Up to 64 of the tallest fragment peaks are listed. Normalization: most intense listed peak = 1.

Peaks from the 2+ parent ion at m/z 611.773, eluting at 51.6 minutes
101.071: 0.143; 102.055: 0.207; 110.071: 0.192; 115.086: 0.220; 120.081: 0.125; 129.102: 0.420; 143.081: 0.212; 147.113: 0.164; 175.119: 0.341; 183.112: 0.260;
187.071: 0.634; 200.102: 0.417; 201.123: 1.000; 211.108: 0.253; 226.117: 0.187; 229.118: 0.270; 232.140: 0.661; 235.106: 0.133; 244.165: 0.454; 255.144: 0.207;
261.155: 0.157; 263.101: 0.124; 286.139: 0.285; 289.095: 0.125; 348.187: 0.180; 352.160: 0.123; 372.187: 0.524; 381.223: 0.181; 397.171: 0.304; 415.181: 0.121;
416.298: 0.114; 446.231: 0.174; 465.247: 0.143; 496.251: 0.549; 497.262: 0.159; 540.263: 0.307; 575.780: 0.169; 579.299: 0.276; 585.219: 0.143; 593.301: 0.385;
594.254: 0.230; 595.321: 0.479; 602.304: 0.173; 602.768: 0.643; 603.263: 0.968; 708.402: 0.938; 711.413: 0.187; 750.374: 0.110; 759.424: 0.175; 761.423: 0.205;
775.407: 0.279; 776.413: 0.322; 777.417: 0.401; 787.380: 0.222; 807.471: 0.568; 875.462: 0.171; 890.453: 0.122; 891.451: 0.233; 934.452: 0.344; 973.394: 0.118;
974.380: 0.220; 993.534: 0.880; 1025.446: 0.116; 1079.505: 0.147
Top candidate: QC[+57.0215]FGHFVDGR
Reliability: very strong
Mods: carbamidomethylation on C2; Elemental formula: C53H75N17O15S; Share of listed intensity explained: 24%; Cleavages seen: 6 of 9; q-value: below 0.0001; Measured neutral mass: 1221.531 Da
Annotated peaks:
| m/z | ion |
|---|---|
| 175.119 | y1 |
| 232.140 | y2 |
| 446.231 | y4 |
| 593.301 | y5 |
| 787.380 | y7 |
| 934.452 | y8 |
| 289.095 | b2 |
| 973.394 | b8-H2O |
| 974.380 | b8-NH3 |
| 101.071 | a1 |
| 602.768 | prec-H2O(2+) |
| 603.263 | prec-NH3(2+) |
| 110.071 | imm H |
| 120.081 | imm F |
Likely interfering peptide: EVGEVLVDHPK [z=2] - y1 147.113, b2 229.118, y2 244.165, b3 286.139, y3 381.223, b4 415.181, y4 496.251, y5 595.321, y6 708.402, y7 807.471, y9 993.534

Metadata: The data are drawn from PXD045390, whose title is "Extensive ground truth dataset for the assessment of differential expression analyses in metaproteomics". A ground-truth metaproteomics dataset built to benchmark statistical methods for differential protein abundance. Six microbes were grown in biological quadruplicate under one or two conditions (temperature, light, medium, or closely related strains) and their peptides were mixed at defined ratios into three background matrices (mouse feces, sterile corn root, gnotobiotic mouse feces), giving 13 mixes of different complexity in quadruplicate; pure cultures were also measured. The digestion used trypsin. Spectra were recorded on Orbitrap Exploris 480 using HCD fragmentation.